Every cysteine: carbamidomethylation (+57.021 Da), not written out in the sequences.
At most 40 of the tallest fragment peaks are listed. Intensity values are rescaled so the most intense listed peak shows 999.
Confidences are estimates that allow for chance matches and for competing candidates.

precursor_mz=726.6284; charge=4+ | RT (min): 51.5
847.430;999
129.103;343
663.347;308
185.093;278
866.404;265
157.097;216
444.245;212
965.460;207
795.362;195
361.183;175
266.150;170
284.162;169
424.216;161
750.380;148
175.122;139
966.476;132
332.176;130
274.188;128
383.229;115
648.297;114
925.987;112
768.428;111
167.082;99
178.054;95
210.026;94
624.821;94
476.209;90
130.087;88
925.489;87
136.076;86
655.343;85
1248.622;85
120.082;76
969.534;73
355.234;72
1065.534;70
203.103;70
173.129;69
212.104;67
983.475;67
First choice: GKQAKVLEN[+0.9840]AEGARTTPSVVAFTADGER
Conf.: 0.60
Runners-up: GKQ[+0.9840]AKVLENAEGARTTPSVVAFTADGER 0.25
Source protein: Stress-70 protein, mitochondrial (HSPA9, P38646); Position in protein: 72-99; Species: Homo sapiens; Measured neutral mass: 2902.484 Da
Marked peaks, assuming the first: 866.404 y8; 965.460 y9; 795.362 y7; 361.183 y3; 266.150 internal PSV-H2O; 284.162 internal PSV; 175.122 y1; 383.229 internal PSVV; 648.297 y6; 624.821 y12^2; 476.209 y4; 1248.622 y12; 120.082 F immonium; 969.534 b9

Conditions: The biological material was derived from Homo sapiens. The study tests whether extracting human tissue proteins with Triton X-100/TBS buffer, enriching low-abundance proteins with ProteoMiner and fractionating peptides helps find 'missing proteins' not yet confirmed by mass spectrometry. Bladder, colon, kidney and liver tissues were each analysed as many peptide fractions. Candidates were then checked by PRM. Conditions of this sample: material: colon tissue; method: LC-MS/MS, Q Exactive HF. Ion dissociation was performed by HCD.